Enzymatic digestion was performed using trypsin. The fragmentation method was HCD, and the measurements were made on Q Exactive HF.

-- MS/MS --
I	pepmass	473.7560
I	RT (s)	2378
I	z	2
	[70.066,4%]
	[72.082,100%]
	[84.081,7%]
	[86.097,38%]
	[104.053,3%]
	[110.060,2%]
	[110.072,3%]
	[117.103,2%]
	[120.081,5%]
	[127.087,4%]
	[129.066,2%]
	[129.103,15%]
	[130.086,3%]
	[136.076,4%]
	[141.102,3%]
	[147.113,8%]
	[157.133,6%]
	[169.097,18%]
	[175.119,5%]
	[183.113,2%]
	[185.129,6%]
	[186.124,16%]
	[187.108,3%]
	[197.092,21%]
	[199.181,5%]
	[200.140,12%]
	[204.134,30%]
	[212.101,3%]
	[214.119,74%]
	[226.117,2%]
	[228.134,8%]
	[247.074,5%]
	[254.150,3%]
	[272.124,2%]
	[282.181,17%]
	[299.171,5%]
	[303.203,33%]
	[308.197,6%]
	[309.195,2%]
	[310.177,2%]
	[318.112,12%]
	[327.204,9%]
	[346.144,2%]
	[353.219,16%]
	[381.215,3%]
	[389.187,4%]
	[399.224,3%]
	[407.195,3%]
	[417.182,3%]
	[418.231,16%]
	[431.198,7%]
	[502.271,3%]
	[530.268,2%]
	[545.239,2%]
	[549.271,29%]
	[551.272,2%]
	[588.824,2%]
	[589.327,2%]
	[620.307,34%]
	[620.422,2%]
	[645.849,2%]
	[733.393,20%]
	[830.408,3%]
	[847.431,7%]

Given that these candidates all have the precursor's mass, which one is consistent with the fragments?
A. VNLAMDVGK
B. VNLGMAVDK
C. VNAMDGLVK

Candidate A, VNLAMDVGK. Count the b and y ions that match: 10 for A, 6 for B and 4 for C.

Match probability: 99%
Annotation: imm(V) at 72.082; imm(K-NH3) at 84.081; imm(L/I) at 86.097; imm(M) at 104.053; y1-H2O+ at 129.103; y1-NH3+ at 130.086; y1+ at 147.113; internal-LA-CO at 157.133; internal-LA at 185.129; a2+ at 186.124; y2-NH3+ at 187.108; b2-NH3+ at 197.092; internal-NL-CO at 200.140; y2+ at 204.134; b2+ at 214.119; internal-NL at 228.134; internal-MD at 247.074; internal-DVG at 272.124; internal-NLA at 299.171; y3+ at 303.203; b3-H2O+ at 309.195; b3-NH3+ at 310.177; internal-AMD at 318.112; b3+ at 327.204; internal-MDV at 346.144; b4-NH3+ at 381.215; internal-AMDV at 417.182; y4+ at 418.231; internal-LAMD at 431.198; y5+ at 549.271; y6+ at 620.307; y7+ at 733.393; y8-NH3+ at 830.408; y8+ at 847.431